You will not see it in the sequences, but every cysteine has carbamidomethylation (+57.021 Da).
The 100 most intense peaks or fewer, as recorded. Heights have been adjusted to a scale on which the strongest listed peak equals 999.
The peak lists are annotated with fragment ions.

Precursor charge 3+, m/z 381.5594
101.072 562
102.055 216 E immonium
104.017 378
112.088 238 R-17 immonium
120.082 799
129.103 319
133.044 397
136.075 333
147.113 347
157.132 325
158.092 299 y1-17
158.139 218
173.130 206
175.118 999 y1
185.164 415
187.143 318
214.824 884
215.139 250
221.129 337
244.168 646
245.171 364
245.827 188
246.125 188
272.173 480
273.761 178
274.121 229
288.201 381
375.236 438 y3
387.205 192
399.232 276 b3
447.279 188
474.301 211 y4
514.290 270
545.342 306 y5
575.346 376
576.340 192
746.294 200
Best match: RLEAQAVLSR [99%]
Mods: none
Molecular formula: C48H87N17O15
Mass error: -0.3 ppm
Intensity explained: 23%
Bonds covered: 5 of 9
Organism: Mycobacterium tuberculosis

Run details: Species sampled: Mycobacterium tuberculosis. Sample conditions: material: cells; medium: Middlebrook 7H9 with OADC; extract: whole-cell lysate, in-gel trypsin digest. The digesting enzyme was trypsin. Measured on Q Exactive.